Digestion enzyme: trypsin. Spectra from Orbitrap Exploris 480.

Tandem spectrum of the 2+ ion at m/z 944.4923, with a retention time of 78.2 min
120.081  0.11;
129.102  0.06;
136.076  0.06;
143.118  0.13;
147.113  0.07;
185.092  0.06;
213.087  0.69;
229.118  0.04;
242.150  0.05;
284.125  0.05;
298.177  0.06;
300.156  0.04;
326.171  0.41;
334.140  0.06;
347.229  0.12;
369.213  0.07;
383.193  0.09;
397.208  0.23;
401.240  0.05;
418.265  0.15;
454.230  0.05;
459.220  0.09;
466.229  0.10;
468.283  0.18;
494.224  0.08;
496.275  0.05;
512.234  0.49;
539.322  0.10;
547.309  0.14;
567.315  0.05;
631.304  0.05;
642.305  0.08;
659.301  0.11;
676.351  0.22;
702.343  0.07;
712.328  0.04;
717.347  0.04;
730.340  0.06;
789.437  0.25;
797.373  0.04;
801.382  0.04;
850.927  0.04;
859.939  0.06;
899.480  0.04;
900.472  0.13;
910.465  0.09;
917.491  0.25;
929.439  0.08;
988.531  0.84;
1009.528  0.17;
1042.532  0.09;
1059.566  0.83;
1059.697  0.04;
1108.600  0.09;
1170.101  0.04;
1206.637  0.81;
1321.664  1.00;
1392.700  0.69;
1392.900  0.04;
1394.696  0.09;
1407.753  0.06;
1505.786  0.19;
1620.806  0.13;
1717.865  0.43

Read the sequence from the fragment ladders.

The 2+ precursor ion, m/z 944.4923, has neutral mass 1886.970 Da.

Reading the y ions from the C-terminus, with water plus a proton (19.018) as the start:
y1 147.113: +128.095 = K
y3 347.229: +200.116 = possibly L/I + S, or T + V
y4 418.265: +71.036 = A
y5 547.309: +129.044 = E
y6 676.351: +129.042 = E
y7 789.437: +113.086 = L/I
y8 917.491: +128.054 = Q
y9 988.531: +71.040 = A
y10 1059.566: +71.035 = A
y11 1206.637: +147.071 = F
y12 1321.664: +115.027 = D
y13 1392.700: +71.036 = A
y14 1505.786: +113.086 = L/I
y15 1620.806: +115.020 = D
y16 1717.865: +97.059 = P
Difference between MH+ and the last y ion: 170.11 = possibly A + V, or G + L/I

We read the b series from the N-terminus, starting from a proton (1.007):
b ion 383.193: +382.186 = a gap that this step does not resolve
b ion 496.275: +113.082 = L/I
b ion 567.315: +71.040 = A

Result: [170.11 Da]PDLADFAAQLEEA[200.116 Da]K, incomplete where a mass is shown. Each L may be isoleucine.

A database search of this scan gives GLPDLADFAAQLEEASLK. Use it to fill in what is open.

- GL: calculated 170.106, observed 170.11
- SL: calculated 200.116, observed 200.116
Peptide mass: 1886.963 Da (calculated).

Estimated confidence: confident
Fragment ions: y1 (147.113); y3 (347.229); y4 (418.265); y5 (547.309); y6 (676.351); y7 (789.437); y8 (917.491); y9 (988.531); y10 (1059.566); y11 (1206.637); y12 (1321.664); y13 (1392.700); y14 (1505.786); y15 (1620.806); y16 (1717.865); b4 (383.193); b5 (496.275); b6 (567.315); y1-H2O (129.102); y4-NH3 (401.240); y8-H2O (899.480); y8-NH3 (900.472); y10-NH3 (1042.532); y16-NH3++ (850.927); a2 (143.118); a5 (468.283); a6 (539.322); internal PD-CO (185.092); internal PD (213.087); internal DL (229.118); internal QL (242.150); internal DLA (300.156); internal LPD (326.171); internal ADF (334.140); internal PDLA (397.208); internal PDLAD (512.234); internal PDLADF (659.301); imm F (120.081)